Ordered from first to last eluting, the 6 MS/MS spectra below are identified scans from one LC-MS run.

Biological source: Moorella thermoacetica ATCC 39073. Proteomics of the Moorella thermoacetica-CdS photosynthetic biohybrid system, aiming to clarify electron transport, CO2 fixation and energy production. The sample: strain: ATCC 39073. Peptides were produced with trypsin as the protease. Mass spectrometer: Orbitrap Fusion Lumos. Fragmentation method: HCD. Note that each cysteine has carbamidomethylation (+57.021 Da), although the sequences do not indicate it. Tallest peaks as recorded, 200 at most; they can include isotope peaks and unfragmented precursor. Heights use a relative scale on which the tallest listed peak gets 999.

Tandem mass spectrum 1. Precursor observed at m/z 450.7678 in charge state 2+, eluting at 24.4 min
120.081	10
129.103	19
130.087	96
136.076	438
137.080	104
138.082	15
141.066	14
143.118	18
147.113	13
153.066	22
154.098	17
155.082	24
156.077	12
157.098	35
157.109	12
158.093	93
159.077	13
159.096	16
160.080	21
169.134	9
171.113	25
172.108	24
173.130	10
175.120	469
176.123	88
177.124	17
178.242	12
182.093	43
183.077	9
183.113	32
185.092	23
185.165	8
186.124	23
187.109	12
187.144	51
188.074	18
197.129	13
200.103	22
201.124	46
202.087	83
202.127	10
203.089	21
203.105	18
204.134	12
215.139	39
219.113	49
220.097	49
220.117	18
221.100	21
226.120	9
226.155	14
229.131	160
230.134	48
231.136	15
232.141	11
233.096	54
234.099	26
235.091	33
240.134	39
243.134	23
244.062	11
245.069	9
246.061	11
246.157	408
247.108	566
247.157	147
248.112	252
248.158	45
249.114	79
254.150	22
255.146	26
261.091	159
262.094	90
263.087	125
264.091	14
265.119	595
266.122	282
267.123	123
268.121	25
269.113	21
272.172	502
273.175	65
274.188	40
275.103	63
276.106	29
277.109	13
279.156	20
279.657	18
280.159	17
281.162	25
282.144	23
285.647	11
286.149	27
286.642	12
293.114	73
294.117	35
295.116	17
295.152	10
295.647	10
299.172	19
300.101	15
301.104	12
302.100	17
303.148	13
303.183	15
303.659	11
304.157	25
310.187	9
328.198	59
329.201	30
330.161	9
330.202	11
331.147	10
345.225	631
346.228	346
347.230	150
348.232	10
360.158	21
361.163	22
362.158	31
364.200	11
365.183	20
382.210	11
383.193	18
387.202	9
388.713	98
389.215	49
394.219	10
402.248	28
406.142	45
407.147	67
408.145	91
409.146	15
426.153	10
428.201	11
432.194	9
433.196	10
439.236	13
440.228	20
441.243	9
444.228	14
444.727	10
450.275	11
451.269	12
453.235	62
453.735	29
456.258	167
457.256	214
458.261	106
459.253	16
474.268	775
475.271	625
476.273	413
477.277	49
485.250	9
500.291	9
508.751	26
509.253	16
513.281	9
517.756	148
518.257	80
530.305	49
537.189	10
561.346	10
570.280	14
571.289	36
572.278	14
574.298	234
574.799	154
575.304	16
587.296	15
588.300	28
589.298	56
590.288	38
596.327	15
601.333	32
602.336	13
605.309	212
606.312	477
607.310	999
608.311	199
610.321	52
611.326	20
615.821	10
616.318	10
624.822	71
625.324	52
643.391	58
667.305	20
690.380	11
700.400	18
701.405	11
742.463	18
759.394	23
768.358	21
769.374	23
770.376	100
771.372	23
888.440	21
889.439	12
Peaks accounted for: 141.066 b2-H2O, 157.109 y1-H2O, 158.093 y1-NH3, 159.077 b2, 159.096 y1-NH3 isotope, 175.120 y1, 176.123 y1 isotope, 229.131 y2-NH3, 230.134 y2-NH3 isotope, 231.136 y2-NH3 2nd isotope, 240.134 b3-H2O, 246.157 y2, 247.157 y2 isotope, 248.158 y2 2nd isotope, 286.149 y3-NH3, 303.183 y3, 402.248 y4, 513.281 y5-NH3, 530.305 y5, 643.391 y6, 742.463 y7
Peptide matches:
  GTVLQVGAR: 90%
Matched intensity: 12%
Neutral mass: 899.521 Da
Further peaks fit a co-eluting peptide: QAVTLDPR (2+), giving 200.103 b2, 272.172 y2, 299.172 b3, 387.202 y3, 601.333 y5, 700.400 y6

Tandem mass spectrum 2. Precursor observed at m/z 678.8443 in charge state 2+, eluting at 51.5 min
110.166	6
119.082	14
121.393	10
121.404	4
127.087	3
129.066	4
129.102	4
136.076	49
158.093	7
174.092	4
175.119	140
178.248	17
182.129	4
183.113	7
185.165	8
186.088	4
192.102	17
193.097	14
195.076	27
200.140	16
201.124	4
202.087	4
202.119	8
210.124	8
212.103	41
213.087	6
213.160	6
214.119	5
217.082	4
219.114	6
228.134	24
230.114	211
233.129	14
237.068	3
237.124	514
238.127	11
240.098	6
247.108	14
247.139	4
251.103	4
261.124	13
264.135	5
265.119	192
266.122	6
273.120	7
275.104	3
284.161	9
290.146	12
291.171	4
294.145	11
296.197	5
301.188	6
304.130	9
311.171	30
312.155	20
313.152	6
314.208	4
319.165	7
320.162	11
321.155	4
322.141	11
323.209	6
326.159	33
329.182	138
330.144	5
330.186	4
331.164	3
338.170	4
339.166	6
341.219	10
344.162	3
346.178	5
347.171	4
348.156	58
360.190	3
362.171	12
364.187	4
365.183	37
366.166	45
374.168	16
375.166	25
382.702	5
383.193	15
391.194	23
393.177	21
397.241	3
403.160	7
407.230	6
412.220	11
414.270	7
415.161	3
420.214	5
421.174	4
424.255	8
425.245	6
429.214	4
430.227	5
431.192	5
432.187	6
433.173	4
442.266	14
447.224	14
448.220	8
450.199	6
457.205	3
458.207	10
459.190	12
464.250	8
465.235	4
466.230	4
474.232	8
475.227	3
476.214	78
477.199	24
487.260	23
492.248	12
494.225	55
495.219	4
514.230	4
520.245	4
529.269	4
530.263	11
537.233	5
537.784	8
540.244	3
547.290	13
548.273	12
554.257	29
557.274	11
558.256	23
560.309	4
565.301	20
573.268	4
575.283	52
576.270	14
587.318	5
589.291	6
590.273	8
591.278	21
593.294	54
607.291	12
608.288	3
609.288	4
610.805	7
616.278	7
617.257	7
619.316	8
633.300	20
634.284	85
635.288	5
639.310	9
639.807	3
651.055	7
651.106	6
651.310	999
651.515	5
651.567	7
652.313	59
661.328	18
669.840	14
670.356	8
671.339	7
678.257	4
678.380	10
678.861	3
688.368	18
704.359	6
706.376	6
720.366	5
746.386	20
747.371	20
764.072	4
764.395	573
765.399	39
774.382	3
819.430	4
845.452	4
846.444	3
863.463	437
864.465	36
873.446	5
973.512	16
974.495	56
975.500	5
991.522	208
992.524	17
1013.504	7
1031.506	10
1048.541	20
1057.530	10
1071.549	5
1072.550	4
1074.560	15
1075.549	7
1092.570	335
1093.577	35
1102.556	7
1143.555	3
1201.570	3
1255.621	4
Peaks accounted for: 136.076 immonium Y, 158.093 y1-NH3, 175.119 y1, 185.165 VI-CO internal, 200.140 QV-CO internal, 202.119 TQ-CO internal, 212.103 TQ-H2O internal, 213.160 VI internal, 217.082 TD internal, 228.134 QV internal, 230.114 TQ internal, 233.129 PY-CO internal, 237.124 a2, 238.127 a2 isotope, 247.108 b2-H2O, 261.124 PY internal, 265.119 b2, 266.122 b2 isotope, 273.120 y2-NH3, 290.146 y2, 311.171 TQV-H2O internal, 326.159 y5++, 329.182 TQV internal, 330.186 TQV internal isotope, 338.170 a3, 341.219 QVI internal, 344.162 PYT-H2O internal, 348.156 b3-H2O, 362.171 PYT internal, 366.166 b3, 374.168 y3-NH3, 375.166 YTQ-H2O internal, 382.702 y6++, 391.194 y3, 393.177 YTQ internal, 442.266 TQVI internal, 466.230 a4, 476.214 b4-H2O, 477.199 b4-NH3, 487.260 y8-H2O++, 492.248 YTQV internal, 494.225 b4, 537.233 y4-NH3, 537.784 y9-H2O++, 554.257 y4, 565.301 a5, 575.283 b5-H2O, 576.270 b5-NH3, 593.294 b5, 619.316 y10-H2O++, 633.300 y5-H2O, 634.284 y5-NH3, 635.288 y5-NH3 isotope, 651.310 y5, 652.313 y5 isotope, 669.840 p-H2O++, 678.380 a6, 688.368 b6-H2O, 706.376 b6, 746.386 y6-H2O, 747.371 y6-NH3, 764.395 y6, 765.399 y6 isotope, 845.452 y7-H2O, 846.444 y7-NH3, 863.463 y7, 864.465 y7 isotope, 973.512 y8-H2O, 974.495 y8-NH3, 975.500 y8-NH3 isotope, 991.522 y8, 992.524 y8 isotope, 1074.560 y9-H2O, 1075.549 y9-NH3, 1092.570 y9, 1093.577 y9 isotope
Peptide matches:
  TYTQVIPYTDR: 99%
Matched intensity: 85%
Neutral mass: 1355.674 Da

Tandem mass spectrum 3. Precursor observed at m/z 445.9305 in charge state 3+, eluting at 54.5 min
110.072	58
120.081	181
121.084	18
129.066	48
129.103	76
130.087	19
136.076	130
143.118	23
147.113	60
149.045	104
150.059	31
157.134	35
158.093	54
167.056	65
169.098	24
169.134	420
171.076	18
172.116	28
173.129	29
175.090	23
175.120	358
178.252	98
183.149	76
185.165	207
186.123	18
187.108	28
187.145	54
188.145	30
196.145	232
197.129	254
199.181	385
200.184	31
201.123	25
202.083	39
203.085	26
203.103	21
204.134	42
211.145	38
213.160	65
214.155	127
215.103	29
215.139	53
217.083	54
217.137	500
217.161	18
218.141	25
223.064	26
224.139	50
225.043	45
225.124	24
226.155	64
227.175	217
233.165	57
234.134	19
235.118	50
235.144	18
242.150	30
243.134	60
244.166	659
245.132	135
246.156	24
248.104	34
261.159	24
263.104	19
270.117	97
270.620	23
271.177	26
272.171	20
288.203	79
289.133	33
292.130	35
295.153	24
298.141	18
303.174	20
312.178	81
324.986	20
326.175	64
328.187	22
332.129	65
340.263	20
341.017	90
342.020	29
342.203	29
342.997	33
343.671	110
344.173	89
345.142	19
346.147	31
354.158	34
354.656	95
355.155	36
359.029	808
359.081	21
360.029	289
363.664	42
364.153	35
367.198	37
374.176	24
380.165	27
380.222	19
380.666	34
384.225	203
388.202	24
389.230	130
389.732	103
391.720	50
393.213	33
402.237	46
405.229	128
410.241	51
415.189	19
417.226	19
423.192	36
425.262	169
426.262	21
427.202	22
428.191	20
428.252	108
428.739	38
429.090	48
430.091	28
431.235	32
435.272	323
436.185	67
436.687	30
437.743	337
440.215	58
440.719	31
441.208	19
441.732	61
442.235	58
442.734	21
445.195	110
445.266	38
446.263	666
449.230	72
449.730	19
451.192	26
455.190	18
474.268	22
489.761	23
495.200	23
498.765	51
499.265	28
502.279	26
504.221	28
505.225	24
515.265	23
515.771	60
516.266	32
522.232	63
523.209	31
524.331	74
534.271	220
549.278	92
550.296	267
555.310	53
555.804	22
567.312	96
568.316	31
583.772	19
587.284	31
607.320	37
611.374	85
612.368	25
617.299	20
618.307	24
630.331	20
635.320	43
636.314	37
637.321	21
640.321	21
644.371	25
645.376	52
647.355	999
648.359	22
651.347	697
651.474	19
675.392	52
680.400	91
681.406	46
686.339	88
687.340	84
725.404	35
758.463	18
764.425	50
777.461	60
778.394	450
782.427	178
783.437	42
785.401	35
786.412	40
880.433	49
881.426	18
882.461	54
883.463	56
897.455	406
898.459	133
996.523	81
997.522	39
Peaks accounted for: 110.072 immonium H, 158.093 y1-NH3, 175.120 y1, 199.181 a2, 200.184 a2 isotope, 227.175 b2, 295.153 y2-NH3, 312.178 y2, 340.263 b3, 391.720 y7++, 425.262 y3, 426.262 y3 isotope, 449.230 y8++, 449.730 y8++ isotope, 489.761 y9-H2O++, 498.765 y9++, 499.265 y9++ isotope, 524.331 y4, 555.310 y10++, 611.374 b6, 725.404 y6, 782.427 y7, 783.437 y7 isotope, 880.433 y8-NH3, 897.455 y8, 898.459 y8 isotope, 996.523 y9, 997.522 y9 isotope
Peptide matches:
  LLLVDGNSVIHR: 99%
Matched intensity: 16%
Neutral mass: 1334.770 Da
Further peaks fit a co-eluting peptide: IMLEVMR (2+), giving 245.132 b2, 405.229 y3, 534.271 y4, 647.355 y5, 778.394 y6

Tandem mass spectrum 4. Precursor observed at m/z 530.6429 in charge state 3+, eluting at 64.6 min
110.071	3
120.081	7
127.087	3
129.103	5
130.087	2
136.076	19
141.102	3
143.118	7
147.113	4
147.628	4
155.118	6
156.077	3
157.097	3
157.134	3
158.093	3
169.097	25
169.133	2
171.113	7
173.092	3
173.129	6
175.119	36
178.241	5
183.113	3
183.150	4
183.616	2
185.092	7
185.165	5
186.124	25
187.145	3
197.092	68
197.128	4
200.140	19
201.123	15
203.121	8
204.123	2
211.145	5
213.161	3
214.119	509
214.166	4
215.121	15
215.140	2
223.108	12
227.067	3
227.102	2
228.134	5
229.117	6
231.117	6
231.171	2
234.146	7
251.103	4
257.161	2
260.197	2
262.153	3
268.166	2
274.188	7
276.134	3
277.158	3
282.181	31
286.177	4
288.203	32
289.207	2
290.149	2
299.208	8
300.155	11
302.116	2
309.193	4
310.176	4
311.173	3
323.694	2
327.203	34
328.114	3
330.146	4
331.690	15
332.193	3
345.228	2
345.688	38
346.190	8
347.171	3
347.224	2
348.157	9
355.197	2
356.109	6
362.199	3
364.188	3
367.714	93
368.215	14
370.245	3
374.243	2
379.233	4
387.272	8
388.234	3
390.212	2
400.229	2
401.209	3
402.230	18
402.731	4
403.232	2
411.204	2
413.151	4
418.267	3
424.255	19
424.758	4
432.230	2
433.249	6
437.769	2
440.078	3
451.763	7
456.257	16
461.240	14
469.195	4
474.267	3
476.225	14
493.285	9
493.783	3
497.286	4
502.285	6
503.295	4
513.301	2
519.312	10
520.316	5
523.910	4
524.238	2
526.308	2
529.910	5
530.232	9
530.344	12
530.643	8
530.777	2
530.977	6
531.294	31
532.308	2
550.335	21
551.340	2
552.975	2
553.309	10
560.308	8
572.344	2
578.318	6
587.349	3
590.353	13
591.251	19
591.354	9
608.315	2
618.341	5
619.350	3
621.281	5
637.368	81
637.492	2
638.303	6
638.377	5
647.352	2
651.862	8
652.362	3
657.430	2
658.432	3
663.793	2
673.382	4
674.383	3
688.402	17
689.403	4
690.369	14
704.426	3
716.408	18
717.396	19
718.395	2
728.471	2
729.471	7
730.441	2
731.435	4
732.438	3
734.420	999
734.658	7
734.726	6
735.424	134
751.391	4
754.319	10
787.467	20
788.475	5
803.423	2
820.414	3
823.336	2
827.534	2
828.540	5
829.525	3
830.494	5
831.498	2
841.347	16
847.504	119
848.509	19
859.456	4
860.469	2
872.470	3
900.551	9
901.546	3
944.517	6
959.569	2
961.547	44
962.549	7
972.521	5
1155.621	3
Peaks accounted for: 110.071 immonium H, 158.093 y1-NH3, 175.119 y1, 277.158 b5++, 288.203 y2, 289.207 y2 isotope, 345.688 b6++, 346.190 b6++ isotope, 402.230 b7++, 402.731 b7++ isotope, 403.232 b7++ 2nd isotope, 451.763 b8++, 456.257 b4, 474.267 y4, 493.285 b9-H2O++, 493.783 b9-H2O++ isotope, 502.285 b9++, 519.312 y9++, 530.643 p+++, 530.977 p+++ isotope, 553.309 b5, 587.349 y5, 651.862 b12++, 652.362 b12++ isotope, 688.402 y6, 689.403 y6 isotope, 690.369 b6, 787.467 y7, 788.475 y7 isotope, 900.551 y8, 901.546 y8 isotope
Peptide matches:
  RGELPHLVTLADIR: 90%
Matched intensity: 9%
Neutral mass: 1588.907 Da
Further peaks fit a co-eluting peptide: VMVAGIIINK (2+), giving 147.113 y1, 231.117 b2, 374.243 y3, 657.430 y6, 728.471 y7, 827.534 y8

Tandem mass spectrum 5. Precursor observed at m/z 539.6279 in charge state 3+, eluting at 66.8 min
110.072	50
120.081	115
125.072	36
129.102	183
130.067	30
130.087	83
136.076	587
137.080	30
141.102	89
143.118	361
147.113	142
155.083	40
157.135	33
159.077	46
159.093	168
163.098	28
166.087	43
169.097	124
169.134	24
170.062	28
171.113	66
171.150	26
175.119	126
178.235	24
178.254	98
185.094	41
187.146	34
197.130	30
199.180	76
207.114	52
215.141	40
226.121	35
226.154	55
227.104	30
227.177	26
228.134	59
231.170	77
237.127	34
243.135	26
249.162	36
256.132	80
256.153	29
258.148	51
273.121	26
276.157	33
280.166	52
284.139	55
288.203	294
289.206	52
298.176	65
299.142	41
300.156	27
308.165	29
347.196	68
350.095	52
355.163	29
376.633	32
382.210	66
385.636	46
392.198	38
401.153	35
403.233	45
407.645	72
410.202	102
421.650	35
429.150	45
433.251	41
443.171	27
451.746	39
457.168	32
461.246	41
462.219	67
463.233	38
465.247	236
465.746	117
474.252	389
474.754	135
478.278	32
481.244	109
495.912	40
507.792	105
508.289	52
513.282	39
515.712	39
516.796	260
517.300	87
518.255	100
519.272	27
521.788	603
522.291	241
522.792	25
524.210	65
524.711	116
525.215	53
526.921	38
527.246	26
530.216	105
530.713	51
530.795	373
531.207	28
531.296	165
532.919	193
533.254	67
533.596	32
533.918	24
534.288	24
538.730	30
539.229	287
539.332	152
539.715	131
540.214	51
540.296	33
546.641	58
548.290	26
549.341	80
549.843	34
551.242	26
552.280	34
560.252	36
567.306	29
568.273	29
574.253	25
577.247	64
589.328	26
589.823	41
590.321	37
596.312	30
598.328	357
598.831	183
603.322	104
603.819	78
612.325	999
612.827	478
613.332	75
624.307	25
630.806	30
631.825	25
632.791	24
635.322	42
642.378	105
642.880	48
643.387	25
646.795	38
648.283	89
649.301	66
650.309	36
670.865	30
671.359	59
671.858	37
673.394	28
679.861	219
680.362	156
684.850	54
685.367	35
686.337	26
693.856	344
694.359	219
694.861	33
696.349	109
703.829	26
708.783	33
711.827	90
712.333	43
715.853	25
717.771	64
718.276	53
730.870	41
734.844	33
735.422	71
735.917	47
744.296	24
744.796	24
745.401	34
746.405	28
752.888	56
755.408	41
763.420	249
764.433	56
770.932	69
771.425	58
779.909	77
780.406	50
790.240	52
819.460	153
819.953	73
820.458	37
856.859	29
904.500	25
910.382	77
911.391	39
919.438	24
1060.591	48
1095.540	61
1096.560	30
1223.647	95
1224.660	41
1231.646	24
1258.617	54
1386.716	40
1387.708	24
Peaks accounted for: 110.072 immonium H, 136.076 immonium Y, 137.080 immonium Y isotope, 169.097 b3-H2O++, 226.154 b2, 231.170 y2, 280.166 PSI-H2O internal, 298.176 PSI internal, 300.156 ELG internal, 382.210 b7++, 465.247 b9-H2O++, 465.746 b9-H2O++ isotope, 474.252 b9++, 474.754 b9++ isotope, 521.788 b10-H2O++, 522.291 b10-H2O++ isotope, 522.792 b10-H2O++ 2nd isotope, 530.795 b10++, 531.296 b10++ isotope, 603.322 b11-H2O++, 603.819 b11-H2O++ isotope, 612.325 b11++, 612.827 b11++ isotope, 613.332 b11++ 2nd isotope, 624.307 PSIYY internal, 635.322 PELGTH internal, 684.850 b12-H2O++, 693.856 b12++, 694.359 b12++ isotope, 694.861 b12++ 2nd isotope, 735.422 a7, 745.401 b7-H2O, 746.405 b7-H2O isotope, 763.420 b7, 1060.591 b10, 1223.647 b11, 1224.660 b11 isotope, 1386.716 b12, 1387.708 b12 isotope
Peptide matches:
  KPELGTHPSIYYIV: 90%
Matched intensity: 39%
Neutral mass: 1615.862 Da

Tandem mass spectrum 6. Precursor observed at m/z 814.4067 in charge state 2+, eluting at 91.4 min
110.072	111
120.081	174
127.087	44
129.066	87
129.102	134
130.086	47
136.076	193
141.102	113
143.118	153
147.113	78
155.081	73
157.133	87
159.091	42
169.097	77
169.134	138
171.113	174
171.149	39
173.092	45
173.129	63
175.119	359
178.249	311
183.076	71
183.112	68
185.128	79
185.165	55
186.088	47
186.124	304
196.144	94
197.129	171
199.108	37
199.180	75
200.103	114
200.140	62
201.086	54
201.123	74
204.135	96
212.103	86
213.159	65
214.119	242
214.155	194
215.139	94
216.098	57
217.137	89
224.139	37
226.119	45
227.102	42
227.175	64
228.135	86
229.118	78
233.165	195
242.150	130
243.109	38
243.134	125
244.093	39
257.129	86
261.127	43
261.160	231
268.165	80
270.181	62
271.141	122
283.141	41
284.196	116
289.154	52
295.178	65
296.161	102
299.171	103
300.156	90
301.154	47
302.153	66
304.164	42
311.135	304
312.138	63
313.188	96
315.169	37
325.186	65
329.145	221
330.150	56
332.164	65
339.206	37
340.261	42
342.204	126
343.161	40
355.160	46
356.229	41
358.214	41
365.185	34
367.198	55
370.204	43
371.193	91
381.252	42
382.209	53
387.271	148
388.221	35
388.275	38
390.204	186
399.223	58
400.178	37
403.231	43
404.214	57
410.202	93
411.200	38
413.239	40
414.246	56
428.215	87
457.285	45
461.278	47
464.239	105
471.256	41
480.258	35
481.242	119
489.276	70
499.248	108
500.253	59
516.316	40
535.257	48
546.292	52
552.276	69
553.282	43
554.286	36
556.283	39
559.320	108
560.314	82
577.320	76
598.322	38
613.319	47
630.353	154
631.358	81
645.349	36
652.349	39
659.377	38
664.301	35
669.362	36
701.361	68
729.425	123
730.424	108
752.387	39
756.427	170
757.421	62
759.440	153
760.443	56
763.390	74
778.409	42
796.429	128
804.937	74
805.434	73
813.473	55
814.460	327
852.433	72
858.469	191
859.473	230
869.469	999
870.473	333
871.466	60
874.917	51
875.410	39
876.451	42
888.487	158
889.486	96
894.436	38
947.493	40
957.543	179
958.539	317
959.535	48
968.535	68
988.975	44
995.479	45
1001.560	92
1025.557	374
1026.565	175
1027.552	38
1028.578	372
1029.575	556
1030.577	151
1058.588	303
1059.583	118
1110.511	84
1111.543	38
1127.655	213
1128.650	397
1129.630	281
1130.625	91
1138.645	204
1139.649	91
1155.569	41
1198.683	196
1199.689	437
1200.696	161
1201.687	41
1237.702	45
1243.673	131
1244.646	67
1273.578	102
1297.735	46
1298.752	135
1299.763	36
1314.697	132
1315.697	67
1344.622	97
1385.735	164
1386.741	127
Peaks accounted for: 129.102 y1-H2O, 130.086 y1-NH3, 136.076 immonium Y, 143.118 a2, 147.113 y1, 159.091 immonium W, 171.113 b2, 284.196 b3, 464.239 y4, 577.320 y5, 664.301 y11-NH3++, 763.390 y6, 894.436 y7, 995.479 y8, 1110.511 y9, 1273.578 y10, 1344.622 y11
Peptide matches:
  AVIAYDTMWLSTEK: 90%
Matched intensity: 7%
Neutral mass: 1626.799 Da
Further peaks fit a co-eluting peptide: EAQVAVAVEVAGDVIR (2+), giving 175.119 y1, 201.086 b2, 329.145 b3, 387.271 y3, 428.215 b4, 499.248 b5, 559.320 y5, 598.322 b6, 630.353 y6, 669.362 b7, 729.425 y7, 858.469 y8, 957.543 y9, 1028.578 y10, 1198.683 y12